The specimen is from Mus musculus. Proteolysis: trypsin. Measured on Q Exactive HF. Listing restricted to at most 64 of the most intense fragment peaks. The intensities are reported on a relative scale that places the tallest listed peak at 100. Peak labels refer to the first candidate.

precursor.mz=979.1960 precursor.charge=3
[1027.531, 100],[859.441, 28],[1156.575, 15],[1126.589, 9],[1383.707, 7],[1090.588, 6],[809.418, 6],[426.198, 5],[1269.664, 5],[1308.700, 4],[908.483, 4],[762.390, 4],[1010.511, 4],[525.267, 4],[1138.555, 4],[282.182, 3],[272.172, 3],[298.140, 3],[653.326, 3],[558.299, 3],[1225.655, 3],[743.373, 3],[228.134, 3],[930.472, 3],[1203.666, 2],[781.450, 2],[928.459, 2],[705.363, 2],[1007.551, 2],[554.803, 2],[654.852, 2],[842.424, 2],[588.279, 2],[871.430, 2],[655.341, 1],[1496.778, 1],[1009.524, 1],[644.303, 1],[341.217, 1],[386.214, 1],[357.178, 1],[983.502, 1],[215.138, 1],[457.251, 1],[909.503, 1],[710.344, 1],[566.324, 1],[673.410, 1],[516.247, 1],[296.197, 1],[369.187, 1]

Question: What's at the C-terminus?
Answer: R (arginine).

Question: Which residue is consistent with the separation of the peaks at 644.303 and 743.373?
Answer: The gap amounts to 99.070; the matching residue is valine (V) at residue mass 99.068.

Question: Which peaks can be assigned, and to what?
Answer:
y2 +PR	272.172
y3 +N	386.214
y4 +A	457.251
y5 +T	558.299
y6 +F	705.363
y7 +G	762.390
y8 +P	859.441
y9 +A	930.472
y11 +EP	1156.575
y12 +L	1269.664
y13 +N	1383.707
y14 +L	1496.778
b5	516.247
b6 +Q	644.303
b7 +V	743.373
b8 +Q	871.430
b9 +G	928.459
b10 +V	1027.531
b11 +V	1126.589
b12 +V	1225.655
y8-NH3	842.424
y11-H2O	1138.555
b4-H2O	369.187
b13-H2O	1308.700
int TL	215.138
int QV	228.134
int PAE	298.140
int LLN	341.217
int EQV	357.178
int PAEQ	426.198
int PAEQV	525.267
int PGFTAN	588.279
int PAEQVQ	653.326

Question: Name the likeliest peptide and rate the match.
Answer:
- FAPAEQVQGVVVTLLNLEPAPGFTANPR [high]

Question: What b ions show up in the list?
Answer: b5, b6, b7, b8, b9, b10, b11 and b12.